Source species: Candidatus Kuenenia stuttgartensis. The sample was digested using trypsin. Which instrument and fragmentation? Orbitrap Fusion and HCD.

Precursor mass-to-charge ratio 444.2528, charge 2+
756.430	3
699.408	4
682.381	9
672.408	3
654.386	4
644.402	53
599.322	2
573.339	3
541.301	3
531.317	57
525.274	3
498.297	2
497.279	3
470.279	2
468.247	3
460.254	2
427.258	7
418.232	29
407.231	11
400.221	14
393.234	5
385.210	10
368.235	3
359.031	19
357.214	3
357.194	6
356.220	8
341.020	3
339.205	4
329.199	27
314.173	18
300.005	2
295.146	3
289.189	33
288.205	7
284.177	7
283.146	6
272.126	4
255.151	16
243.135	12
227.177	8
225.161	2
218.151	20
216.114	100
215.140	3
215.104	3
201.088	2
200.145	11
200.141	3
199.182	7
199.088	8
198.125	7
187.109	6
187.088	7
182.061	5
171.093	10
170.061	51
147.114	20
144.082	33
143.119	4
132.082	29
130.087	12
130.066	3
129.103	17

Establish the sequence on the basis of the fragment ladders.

The precursor, m/z 444.2528 with charge state 2+, has neutral mass 886.491 Da.

y series (read from the C-terminus; start 19.018, water plus a proton):
y1 147.114: +128.096 = K
y2 218.151: +71.037 = A
y3 289.189: +71.038 = A
y4 418.232: +129.043 = E
y5 531.317: +113.085 = L/I
y6 644.402: +113.085 = L/I
From the last y ion to the intact peptide (MH+): 243.10 = W with the terminal +57.02

With a proton (1.007) as the starting point, the b ladder from the N-terminus reads:
b 357.194: +356.187 = a gap of unknown composition
b 470.279: +113.085 = L/I
b 599.322: +129.043 = E
Going from the last b ion to the whole peptide (MH+ minus water): 270.17 = a gap of unknown composition

Peptide match (cam)-WIIEAAK; calc. mass 886.491 Da. The masses do not tell L from I, so that choice is not read from the ladders.

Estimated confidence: 0.90
Ions assigned:
216.114: a_1
531.317: y_5
644.402: y_6
289.189: y_3
418.232: y_4
329.199: a_2
218.151: y_2
147.114: y_1
314.173: IEA internal
129.103: y_1-H2O
400.221: y_4-H2O
130.087: y_1-NH3
243.135: IE internal
385.210: IEAA internal
227.177: II internal
356.220: IIE internal
427.258: IIEA internal
199.182: II-CO internal
357.194: b_2
272.126: EAA internal
215.140: IE-CO internal
200.141: y_2-H2O
470.279: b_3
201.088: EA internal
599.322: b_4